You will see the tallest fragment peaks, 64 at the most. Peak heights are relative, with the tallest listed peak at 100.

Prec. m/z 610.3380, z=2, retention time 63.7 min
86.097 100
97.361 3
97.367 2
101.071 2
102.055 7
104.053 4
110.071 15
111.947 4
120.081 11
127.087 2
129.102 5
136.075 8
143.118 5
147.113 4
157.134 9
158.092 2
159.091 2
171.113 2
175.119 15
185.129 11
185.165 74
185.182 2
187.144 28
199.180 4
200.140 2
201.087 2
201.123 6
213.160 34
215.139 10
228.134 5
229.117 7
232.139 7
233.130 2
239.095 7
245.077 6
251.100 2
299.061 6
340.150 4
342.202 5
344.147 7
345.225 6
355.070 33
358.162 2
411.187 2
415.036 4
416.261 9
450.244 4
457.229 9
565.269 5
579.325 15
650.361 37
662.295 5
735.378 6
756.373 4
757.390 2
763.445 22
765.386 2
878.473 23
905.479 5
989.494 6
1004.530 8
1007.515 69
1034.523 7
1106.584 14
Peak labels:
86.097 → Imm-L/I
102.055 → Imm-E
136.075 → Imm-Y
143.118 → internal-LG-CO
157.134 → internal-IA-CO
158.092 → y(1)-NH3
171.113 → internal-LG
175.119 → y(1)
185.129 → internal-IA
185.165 → a(2)
201.123 → internal-VE-CO
213.160 → b(2)
229.117 → internal-VE
232.139 → y(2)
245.077 → internal-ED
340.150 → internal-EDI-H2O
342.202 → b(3)
344.147 → internal-VED
345.225 → y(3)
358.162 → internal-EDI
416.261 → y(4)
457.229 → b(4)
579.325 → y(5)
650.361 → y(6)
763.445 → y(7)
878.473 → y(8)
1007.515 → y(9)
1106.584 → y(10)
ID: IVEDIAYALGR - firm, 99%
Elemental formula: C55H90N14O17
Calculated monoisotopic mass: 1218.6608 Da
Error: +0.5 ppm
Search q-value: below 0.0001
From protein: Xanthine dehydrogenase, molybdenum binding subunit apoprotein / Xanthine oxidase (Pden_4258, A1B9X8)
Position in protein: 365-375
Species: Paracoccus denitrificans
Observed mass: 1218.661 Da

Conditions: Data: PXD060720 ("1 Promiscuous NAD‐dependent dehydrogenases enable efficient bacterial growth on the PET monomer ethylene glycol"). The sample was taken from Paracoccus denitrificans SD1. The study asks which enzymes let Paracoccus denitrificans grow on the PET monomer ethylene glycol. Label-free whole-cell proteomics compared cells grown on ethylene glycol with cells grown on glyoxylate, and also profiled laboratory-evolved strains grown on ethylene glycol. Conditions of this sample: material: cells. Proteins were subjected to digestion with trypsin. How were the spectra acquired? On Orbitrap Exploris 480, using HCD.